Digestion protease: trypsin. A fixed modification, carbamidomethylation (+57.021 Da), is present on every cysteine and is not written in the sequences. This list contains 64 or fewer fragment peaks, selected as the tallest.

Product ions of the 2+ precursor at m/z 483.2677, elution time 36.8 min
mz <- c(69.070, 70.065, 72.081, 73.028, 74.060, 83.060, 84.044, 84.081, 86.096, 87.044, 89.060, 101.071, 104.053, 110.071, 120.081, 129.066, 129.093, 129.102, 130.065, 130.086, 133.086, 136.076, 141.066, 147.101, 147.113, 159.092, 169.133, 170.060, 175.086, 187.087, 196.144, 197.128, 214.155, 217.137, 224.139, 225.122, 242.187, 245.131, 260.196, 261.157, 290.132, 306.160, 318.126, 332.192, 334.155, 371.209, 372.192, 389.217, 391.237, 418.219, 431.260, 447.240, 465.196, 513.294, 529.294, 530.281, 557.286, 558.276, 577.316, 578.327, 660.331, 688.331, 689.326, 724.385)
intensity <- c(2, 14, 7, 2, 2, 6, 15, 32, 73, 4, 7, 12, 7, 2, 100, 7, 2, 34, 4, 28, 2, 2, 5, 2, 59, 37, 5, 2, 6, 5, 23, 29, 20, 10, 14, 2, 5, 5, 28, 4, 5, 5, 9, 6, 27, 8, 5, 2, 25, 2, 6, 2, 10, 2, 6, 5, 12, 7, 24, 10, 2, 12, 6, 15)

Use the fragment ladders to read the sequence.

A precursor at m/z 483.2677 with charge 2+ means a neutral mass of 964.521 Da.

y-ion series, C-terminus onward, starting at 19.018 (water plus a proton):
y1 147.113: +128.095 = K
y2 260.196: +113.083 = L/I
y3 391.237: +131.041 = M
y4 577.316: +186.079 = W
y5 724.385: +147.069 = F
Subtract the last y ion from the whole peptide (MH+): 241.14 = perhaps L/I + Q (order unknown)

The steps fix <241.14>FWMLK, where a mass stands for residues that they leave open. L stands for leucine or isoleucine, which have the same mass.

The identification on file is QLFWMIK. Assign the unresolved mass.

The gap of 241.14 is QL, calculated 241.143.
Calculated mass 964.520 Da; observed 964.521 Da.

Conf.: almost certain
Fragment assignments: {"84.044": "imm Q-NH3", "84.081": "imm K-NH3", "86.096": "imm L/I", "101.071": "a1", "104.053": "imm M", "120.081": "imm F", "129.102": "y1-H2O", "130.086": "y1-NH3", "147.113": "y1", "159.092": "imm W", "214.155": "a2", "217.137": "int(MI-CO)", "224.139": "b2-H2O", "225.122": "b2-NH3", "242.187": "y2-H2O", "245.131": "int(MI)", "260.196": "y2", "261.157": "int(LF)", "290.132": "int(WM-CO)", "306.160": "int(FW-CO)", "318.126": "int(WM)", "334.155": "int(FW)", "371.209": "b3-H2O", "372.192": "b3-NH3", "389.217": "b3", "391.237": "y3", "447.240": "int(LFW)", "465.196": "int(FWM)", "557.286": "b4-H2O", "558.276": "b4-NH3", "577.316": "y4", "688.331": "b5-H2O", "724.385": "y5"}